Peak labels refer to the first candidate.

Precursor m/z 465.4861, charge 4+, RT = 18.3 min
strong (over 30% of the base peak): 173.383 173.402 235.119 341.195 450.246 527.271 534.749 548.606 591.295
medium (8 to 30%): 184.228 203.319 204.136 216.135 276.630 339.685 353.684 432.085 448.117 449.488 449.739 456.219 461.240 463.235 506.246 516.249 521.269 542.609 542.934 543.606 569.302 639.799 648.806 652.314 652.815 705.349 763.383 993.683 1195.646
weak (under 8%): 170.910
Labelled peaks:
| m/z | ion |
|---|---|
| 204.136 | y2 |
| 216.135 | b2 |
| 235.119 | int. PH |
| 339.685 | b6(2+) |
| 341.195 | y3 |
| 353.684 | y6(2+) |
| 449.488 | p-64(4+) |
| 449.739 | p-64(4+) M+1 |
| 450.246 | b4 |
| 456.219 | y4 |
| 463.235 | int. PHLN(deam) |
| 506.246 | y9(2+) |
| 516.249 | y14(3+) |
| 534.749 | y10(2+) |
| 548.606 | y15(3+) |
| 569.302 | y5 |
| 591.295 | y11(2+) |
| 639.799 | y12-18(2+) |
| 648.806 | y12(2+) |
| 705.349 | y13(2+) |
| 763.383 | y7 |
Proposed peptide: SKPHLN(deam)IGTM(ox)GHIDHGK
Probability correct: 0.99
Elemental formula: C79H127N25O25S
Precursor mass error: -0.1 ppm
Cleavages seen: 13 of 16
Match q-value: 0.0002
From protein: Elongation factor Tu (tuf, A0A0D8FWX0)
Protein positions: 9-25
Protein's organism: Ferrimicrobium acidiphilum
Precursor neutral mass: 1857.915 Da
Order not fixed by the main ion series: S1-K2, T9-M10, G16-K17

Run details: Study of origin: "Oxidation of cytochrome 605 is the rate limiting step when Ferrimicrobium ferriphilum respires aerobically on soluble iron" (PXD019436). Derived from Ferrimicrobium acidiphilum DSM 19497. Sample details: run type: fraction series; strain: DSM 19497; material: cells; fraction: basic reverse phase fraction 07. Enzymatic digestion was performed using trypsin. MS/MS on Orbitrap Fusion, fragmentation by HCD.